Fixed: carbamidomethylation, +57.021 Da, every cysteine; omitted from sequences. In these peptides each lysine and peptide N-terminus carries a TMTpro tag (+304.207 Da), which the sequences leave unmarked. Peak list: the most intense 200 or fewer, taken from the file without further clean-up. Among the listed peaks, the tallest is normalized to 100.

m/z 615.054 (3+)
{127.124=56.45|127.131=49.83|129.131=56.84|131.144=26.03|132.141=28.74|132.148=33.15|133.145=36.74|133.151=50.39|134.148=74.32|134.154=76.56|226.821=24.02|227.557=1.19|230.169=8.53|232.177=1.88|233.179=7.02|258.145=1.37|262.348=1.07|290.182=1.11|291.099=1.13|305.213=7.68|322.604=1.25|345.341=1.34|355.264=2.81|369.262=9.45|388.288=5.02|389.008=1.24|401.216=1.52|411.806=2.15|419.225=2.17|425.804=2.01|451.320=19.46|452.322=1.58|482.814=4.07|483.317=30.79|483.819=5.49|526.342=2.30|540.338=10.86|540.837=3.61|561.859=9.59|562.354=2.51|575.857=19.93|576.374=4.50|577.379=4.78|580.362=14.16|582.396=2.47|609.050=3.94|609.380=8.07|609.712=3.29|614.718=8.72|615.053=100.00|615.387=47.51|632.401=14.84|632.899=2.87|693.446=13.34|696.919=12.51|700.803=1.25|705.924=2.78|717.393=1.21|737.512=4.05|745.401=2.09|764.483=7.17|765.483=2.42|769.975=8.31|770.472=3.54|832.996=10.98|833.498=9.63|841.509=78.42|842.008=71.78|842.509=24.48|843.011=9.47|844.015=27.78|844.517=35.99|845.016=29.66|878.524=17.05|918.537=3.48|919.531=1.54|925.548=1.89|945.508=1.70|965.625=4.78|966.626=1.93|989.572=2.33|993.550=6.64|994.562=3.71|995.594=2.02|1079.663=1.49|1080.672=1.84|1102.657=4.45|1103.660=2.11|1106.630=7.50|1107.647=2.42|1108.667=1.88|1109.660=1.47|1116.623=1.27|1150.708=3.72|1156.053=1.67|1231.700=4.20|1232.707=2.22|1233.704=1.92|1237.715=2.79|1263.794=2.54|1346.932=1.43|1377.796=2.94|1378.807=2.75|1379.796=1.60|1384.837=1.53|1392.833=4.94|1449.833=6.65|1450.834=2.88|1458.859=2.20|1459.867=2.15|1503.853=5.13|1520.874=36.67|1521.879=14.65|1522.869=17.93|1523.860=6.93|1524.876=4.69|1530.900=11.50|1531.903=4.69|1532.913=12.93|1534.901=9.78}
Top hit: KIDNALEK [99%]
Modifications: only the fixed ones
Formula: C64[13C]21H146N14[15N]6O23
Intensity explained: 60%
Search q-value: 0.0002
Organism: Bdellovibrio bacteriovorus
Fragment assignments:
ion	m/z
parent(3+)	615.053
reporter	134.154
reporter	134.148
reporter	129.131
reporter	127.124
reporter	133.151
reporter	127.131
parent(3+) isotope	615.387
reporter	133.145
reporter	132.148
b3(2+)	483.317
reporter	132.141
reporter	131.144
b5(2+)	575.857
y1	451.320
y5	878.524
b6(2+)	632.401
y2	580.362
y3	693.446
b7(2+)	696.919
b4(2+)	540.338
b1(2+)	369.262
parent-NH3(3+)	609.380
cleaved tag	305.213
y7	1106.630
y4	764.483
y6	993.550
b3(2+) isotope	483.819
b7	1392.833
b3	965.625
b1	737.512
parent-H2O(3+)	609.050
b5	1150.708
y6 isotope	994.562
b4(2+) isotope	540.837
parent-NH3(3+) isotope	609.712
b6(2+) isotope	632.899
b6	1263.794
y2-H2O	562.354
y4 isotope	765.483
b2(2+)	425.804
b3 isotope	966.626
b4 isotope	1080.672
y1 isotope	452.322
b4	1079.663

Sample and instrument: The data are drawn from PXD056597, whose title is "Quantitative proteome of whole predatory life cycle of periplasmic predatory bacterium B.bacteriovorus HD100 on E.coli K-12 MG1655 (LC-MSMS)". Sample: Bdellovibrio bacteriovorus HD100. Sample details: strain: HD100 and K-12 MG1655; material: cell pellet; genotype: wild type; medium: Ca/HEPES buffer. Protease: trypsin. Measurements were performed with Orbitrap Fusion Lumos as the instrument.